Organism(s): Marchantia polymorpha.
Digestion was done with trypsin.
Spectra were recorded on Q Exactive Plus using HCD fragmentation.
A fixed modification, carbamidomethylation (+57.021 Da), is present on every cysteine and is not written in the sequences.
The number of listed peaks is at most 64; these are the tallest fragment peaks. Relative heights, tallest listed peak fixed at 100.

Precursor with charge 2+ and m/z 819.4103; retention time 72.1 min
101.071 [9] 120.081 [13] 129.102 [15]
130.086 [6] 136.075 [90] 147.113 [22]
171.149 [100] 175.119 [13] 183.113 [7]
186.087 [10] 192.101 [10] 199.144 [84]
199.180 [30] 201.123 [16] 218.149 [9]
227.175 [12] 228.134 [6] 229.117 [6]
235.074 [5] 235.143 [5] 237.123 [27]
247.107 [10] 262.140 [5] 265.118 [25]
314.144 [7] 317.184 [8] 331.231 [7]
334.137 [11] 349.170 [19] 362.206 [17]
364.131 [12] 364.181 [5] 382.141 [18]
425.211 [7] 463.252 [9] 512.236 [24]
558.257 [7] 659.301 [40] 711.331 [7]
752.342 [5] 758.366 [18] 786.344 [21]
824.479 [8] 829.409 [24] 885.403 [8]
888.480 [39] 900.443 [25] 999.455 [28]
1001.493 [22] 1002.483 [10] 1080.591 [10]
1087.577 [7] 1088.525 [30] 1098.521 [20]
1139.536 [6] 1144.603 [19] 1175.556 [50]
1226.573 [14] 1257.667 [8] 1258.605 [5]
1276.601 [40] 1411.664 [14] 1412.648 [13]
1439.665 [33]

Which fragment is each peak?
F immonium 120.081, y1-H2O 129.102, y1-NH3 130.086, Y immonium 136.075, y1 147.113, a2 171.149, b2 199.144, int. YT-CO 237.123, int. YT-H2O 247.107, y2 262.140, int. YT 265.118, y3 349.170, b3 362.206, b4 463.252, y4 512.236, y5 659.301, y13-H2O++ 711.331, y6 758.366, y7 829.409, y8 900.443, y9 1001.493, y10 1088.525, y11 1175.556, y12 1276.601, y13 1439.665

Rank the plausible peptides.
  VVYTSSTAAVFYSDK	99%